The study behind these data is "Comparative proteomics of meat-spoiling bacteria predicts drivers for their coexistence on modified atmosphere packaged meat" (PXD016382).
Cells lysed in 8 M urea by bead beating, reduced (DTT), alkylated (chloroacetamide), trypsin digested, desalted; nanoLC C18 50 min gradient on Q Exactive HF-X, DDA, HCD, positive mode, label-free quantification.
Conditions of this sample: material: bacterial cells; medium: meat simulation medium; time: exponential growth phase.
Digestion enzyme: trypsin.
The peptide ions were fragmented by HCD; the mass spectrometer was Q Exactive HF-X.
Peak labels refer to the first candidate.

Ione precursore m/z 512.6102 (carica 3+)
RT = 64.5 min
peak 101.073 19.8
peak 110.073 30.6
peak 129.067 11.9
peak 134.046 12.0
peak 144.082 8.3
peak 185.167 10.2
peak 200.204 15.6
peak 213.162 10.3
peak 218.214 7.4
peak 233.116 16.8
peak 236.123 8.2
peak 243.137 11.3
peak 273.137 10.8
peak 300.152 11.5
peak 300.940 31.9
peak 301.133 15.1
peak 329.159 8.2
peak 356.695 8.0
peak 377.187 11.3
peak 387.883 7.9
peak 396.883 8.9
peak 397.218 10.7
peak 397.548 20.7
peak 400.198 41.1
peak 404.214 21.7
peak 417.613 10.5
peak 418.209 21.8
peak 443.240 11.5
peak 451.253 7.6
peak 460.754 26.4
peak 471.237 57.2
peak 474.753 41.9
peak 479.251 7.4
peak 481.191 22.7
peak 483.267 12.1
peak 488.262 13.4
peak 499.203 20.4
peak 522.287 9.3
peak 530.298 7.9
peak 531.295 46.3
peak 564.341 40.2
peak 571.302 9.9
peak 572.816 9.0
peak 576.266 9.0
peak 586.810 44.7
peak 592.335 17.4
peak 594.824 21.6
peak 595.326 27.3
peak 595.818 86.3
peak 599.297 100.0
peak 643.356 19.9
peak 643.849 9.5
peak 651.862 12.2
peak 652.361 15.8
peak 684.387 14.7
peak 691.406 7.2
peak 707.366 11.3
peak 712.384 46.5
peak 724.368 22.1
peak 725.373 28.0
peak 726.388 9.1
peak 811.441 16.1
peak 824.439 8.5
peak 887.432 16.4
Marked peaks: 134.046 -> y1, 233.116 -> y2, 499.203 -> y4, 725.373 -> y6, 824.439 -> y7, 329.159 -> b3, 400.198 -> b4, 471.237 -> b5, 236.123 -> b5²⁺, 599.297 -> b6, 300.152 -> b6²⁺, 712.384 -> b7, 356.695 -> b7²⁺, 811.441 -> b8, 595.818 -> b11²⁺, 652.361 -> b12²⁺, 481.191 -> y4-H2O, 707.366 -> y6-H2O, 397.218 -> b8-H2O²⁺, 586.810 -> b11-H2O²⁺, 643.356 -> b12-H2O²⁺, 643.849 -> b12-NH3²⁺, 443.240 -> a5, 571.302 -> a6, 684.387 -> a7, 185.167 -> internal-LV-CO, 213.162 -> internal-LV, 479.251 -> internal-VILE[Cation:Al], 101.073 -> immonium Q
Call: RGDAAQLVILELVD, carrying an aluminium ion in place of three protons (+23.958 Da) at an undetermined site
How sure: 0.90
Precursor neutral mass: 1534.809 Da